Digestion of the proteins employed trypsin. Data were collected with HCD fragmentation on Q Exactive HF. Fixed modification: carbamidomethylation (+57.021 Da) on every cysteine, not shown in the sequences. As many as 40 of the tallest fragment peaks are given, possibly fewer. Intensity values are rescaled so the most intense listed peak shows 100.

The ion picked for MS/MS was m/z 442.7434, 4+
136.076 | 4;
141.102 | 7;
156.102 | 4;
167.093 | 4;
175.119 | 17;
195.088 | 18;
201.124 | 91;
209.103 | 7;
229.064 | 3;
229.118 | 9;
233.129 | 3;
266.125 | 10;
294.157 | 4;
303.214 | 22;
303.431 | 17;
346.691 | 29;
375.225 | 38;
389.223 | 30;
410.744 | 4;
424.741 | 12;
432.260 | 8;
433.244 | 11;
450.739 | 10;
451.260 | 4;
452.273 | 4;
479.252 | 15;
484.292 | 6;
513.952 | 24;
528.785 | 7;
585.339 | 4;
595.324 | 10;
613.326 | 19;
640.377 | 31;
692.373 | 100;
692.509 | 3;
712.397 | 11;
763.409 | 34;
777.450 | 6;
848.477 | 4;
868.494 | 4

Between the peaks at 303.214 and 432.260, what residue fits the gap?
Taking the difference yields 129.046, in agreement with glutamate (E), residue mass 129.043.

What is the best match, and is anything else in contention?
DLVREVVGHAPYEKR
Probability correct: 0.99

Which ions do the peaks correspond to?
136.08 -> imm. Y, 167.09 -> GH-CO internal, 175.12 -> y1, 195.09 -> GH internal, 201.12 -> a2, 209.10 -> HA internal, 229.12 -> b2, 266.13 -> GHA internal, 294.16 -> VGH internal, 303.21 -> y2, 346.69 -> y5^2, 432.26 -> y3, 450.74 -> y7^2, 479.25 -> y8^2, 484.29 -> b4, 513.95 -> y13^3, 528.79 -> y9^2, 585.34 -> a5, 595.32 -> y4, 613.33 -> b5, 692.37 -> y5, 712.40 -> b6, 763.41 -> y6, 868.49 -> b8

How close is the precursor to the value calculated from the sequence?
Compared with the calculated m/z (442.7430), the error amounts to +1.0 ppm.

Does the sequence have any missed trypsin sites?
After R4 and K14; 2 in total.

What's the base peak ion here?
m/z 692.373 represents y5, namely the last 5 residues (PYEKR), charge 1+.

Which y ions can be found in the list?
y1, y2, y3, y4, y5, y6, y7, y8, y9 and y13.